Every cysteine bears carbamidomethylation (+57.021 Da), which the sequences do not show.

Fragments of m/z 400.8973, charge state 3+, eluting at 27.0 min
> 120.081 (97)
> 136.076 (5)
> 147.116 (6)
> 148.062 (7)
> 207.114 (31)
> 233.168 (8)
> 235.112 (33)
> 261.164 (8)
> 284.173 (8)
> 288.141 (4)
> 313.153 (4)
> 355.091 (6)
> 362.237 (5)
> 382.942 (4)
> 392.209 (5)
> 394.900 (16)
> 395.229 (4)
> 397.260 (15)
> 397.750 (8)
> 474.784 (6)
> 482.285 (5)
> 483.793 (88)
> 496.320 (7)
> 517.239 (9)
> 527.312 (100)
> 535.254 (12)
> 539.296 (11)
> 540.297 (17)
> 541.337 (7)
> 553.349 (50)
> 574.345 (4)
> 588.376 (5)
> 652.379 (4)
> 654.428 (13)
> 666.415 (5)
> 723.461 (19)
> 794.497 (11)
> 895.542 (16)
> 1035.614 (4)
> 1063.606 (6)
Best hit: FSATAGLGVIHK
Assignment confidence: 0.99
Next best: -
Modified residues: none
Elemental formula: C55H89N15O15
Calculated monoisotopic mass: 1199.6663 Da
Error: +3.2 ppm
Protein's organism: Actinidia chinensis
Observed mass: 1199.670 Da
Ions assigned: 147.12 is y1 | 284.17 is y2 | 397.26 is y3 | 496.32 is y4 | 553.35 is y5 | 723.46 is y7 | 362.24 is y7^2 | 794.50 is y8 | 397.75 is y8^2 | 895.54 is y9 | 483.79 is y10^2 | 527.31 is y11^2 | 235.11 is b2 | 535.25 is b6 | 474.78 is y10-H2O^2 | 1035.61 is y11-H2O | 288.14 is b3-H2O | 517.24 is b6-H2O | 207.11 is a2 | 394.90 is precursor-H2O^3 | 395.23 is precursor-NH3^3 | 120.08 is F immonium

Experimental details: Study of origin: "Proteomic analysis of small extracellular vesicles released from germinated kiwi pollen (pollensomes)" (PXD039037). Taxonomy: Actinidia chinensis. The sample: material: extracellular vesicles from pollen; treatment: germinated pollen; medium: germination medium (10% sucrose, boric acid, calcium nitrate). The digest was prepared with trypsin. MS used: TripleTOF 6600.